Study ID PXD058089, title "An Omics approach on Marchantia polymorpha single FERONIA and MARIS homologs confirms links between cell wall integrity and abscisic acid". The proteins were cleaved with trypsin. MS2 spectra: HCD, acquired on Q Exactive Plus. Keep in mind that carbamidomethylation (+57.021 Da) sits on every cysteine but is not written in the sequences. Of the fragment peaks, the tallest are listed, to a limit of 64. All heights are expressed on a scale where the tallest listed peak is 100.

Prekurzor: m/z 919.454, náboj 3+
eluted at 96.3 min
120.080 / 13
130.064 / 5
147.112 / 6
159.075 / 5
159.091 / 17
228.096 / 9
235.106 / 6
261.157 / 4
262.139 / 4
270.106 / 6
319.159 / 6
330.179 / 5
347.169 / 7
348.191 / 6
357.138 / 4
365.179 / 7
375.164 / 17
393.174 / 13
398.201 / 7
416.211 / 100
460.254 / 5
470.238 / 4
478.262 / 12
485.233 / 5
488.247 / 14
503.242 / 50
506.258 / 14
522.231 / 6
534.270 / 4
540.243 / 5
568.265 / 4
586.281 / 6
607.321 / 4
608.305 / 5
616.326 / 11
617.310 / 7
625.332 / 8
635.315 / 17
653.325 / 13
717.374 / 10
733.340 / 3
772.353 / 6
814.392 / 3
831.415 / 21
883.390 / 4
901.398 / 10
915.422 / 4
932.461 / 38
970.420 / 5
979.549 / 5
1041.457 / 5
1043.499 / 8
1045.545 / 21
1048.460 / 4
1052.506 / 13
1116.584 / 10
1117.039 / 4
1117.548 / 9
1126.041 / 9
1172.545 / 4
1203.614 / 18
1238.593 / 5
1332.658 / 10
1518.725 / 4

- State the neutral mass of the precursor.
  Subtract 1.00728 from the m/z and multiply the result by 3: 2755.340 Da.

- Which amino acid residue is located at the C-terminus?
  Lysine, symbol K.

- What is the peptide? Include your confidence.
  GTSFIFPTTGTGAWESALTNTLSPGDK
ID confidence: very strong

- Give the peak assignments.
  F immonium 120.080, y1 147.112, b2 159.075, W immonium 159.091, b3-H2O 228.096, internal-SF 235.106, internal-FI 261.157, y2 262.139, internal-PGD 270.106, y3 319.159, internal-SFI-H2O 330.179, internal-SFI 348.191, internal-SPGD 357.138, a4 365.179, b4-H2O 375.164, b4 393.174, y4-H2O 398.201, y4 416.211, a5 478.262, y5-H2O 485.233, b5-H2O 488.247, y5 503.242, b5 506.258, y6 616.326, a6 625.332, b6-H2O 635.315, b6 653.325, y7 717.374, y8-NH3 814.392, y8 831.415, y9 932.461, y21-H2O^2 1043.499, y10 1045.545, y21^2 1052.506, y11 1116.584, y22-H2O^2 1117.039, y22-H2O^2 M+1 1117.548, y22^2 1126.041, y12 1203.614, b13 1238.593, y13 1332.658, y14 1518.725

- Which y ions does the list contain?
  y1, y2, y3, y4, y5, y6, y7, y8, y9, y10, y11, y12, y13, y14, y21 and y22.

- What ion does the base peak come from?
  m/z 416.211 is labelled y4, which refers to the last 4 residues (PGDK), charge 1+.

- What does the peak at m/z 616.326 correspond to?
  The annotation at m/z 616.326 is y6, which stands for the last 6 residues (LSPGDK), charge 1+.